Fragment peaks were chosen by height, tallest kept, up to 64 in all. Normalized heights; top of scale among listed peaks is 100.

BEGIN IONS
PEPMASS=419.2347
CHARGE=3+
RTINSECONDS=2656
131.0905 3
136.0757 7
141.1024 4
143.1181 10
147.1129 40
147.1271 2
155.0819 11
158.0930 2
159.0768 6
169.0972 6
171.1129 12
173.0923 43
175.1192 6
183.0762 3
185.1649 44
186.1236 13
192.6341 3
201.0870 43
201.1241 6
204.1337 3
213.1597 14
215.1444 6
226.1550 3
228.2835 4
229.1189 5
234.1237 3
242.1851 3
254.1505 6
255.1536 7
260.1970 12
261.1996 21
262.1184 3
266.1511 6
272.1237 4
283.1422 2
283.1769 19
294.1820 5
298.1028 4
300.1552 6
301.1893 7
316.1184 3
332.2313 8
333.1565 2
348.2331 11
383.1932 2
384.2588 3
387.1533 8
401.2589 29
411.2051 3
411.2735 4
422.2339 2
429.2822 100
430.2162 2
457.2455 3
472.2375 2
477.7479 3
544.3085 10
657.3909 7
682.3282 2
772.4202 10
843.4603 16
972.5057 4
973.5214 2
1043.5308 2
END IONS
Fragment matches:
429.2822 y_3
185.1649 a_2
173.0923 int AE-CO
201.0870 int AE
147.1129 y_1
283.1769 int PK(+57.02)
843.4603 y_7
213.1597 b_2
171.1129 int VA
772.4202 y_6
143.1181 int VA-CO
544.3085 y_4
387.1533 int AEAD
332.2313 y_2
657.3909 y_5
215.1444 y_3²⁺
300.1552 int VAE
201.1241 int DI-CO
229.1189 int DI
272.1237 int AEA
972.5057 y_8
411.2735 y_3-H2O
183.0762 int AE-H2O
477.7479 y_8-H2O²⁺
1043.5308 y_9
422.2339 y_7²⁺
Shortlist:
* IVAEADIDPK(+57.02)K - 0.50
* IVAEADIDPKK(+57.02) - 0.25
Localization is not certain.

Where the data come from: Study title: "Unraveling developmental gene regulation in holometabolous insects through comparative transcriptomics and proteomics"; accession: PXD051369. Sample from Bombyx mori. The sample: material: whole animal; time: egg, freshly laid (white); stage: egg. The peptides result from digestion with trypsin. Mass spectrometer: Orbitrap Exploris 480. Fragmentation method: HCD.